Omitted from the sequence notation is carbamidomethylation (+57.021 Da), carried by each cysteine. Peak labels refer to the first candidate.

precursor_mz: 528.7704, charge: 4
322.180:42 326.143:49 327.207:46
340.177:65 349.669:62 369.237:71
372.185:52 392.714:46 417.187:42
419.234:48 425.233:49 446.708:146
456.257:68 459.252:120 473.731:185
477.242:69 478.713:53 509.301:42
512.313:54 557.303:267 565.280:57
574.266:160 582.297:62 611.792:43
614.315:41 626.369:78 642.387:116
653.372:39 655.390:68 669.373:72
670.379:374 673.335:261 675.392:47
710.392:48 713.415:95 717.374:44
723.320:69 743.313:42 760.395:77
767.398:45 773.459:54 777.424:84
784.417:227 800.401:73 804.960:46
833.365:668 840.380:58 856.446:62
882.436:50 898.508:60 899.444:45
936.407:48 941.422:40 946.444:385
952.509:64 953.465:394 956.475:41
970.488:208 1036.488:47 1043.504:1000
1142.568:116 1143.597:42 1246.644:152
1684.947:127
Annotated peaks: {"322.18": "y(2)", "459.25": "y(3)", "574.27": "y(4)", "673.34": "y(5)", "833.37": "y(6)", "417.19": "y(6)++", "946.44": "y(7)", "473.73": "y(7)++", "1043.50": "y(8)", "1142.57": "y(9)", "327.21": "b(3)", "456.26": "b(4)", "557.30": "b(5)", "670.38": "b(6)", "784.42": "b(7)", "392.71": "b(7)++", "970.49": "b(9)", "653.37": "b(6)-NH3", "767.40": "b(7)-NH3", "419.23": "b(8)-H2O++", "953.47": "b(9)-NH3", "477.24": "b(9)-NH3++", "642.39": "a(6)", "425.23": "DVPL internal"}
Call: AVRETLNADVPLCVDHFR (prob. 99%)
Theoretical neutral mass: 2111.0582 Da; Mass error: -2.7 ppm; Backbone bonds with an ion: 13 of 17; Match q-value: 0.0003; Precursor neutral mass: 2111.052 Da

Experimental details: Enzymatic digestion was performed using trypsin. Instrument | timsTOF Pro.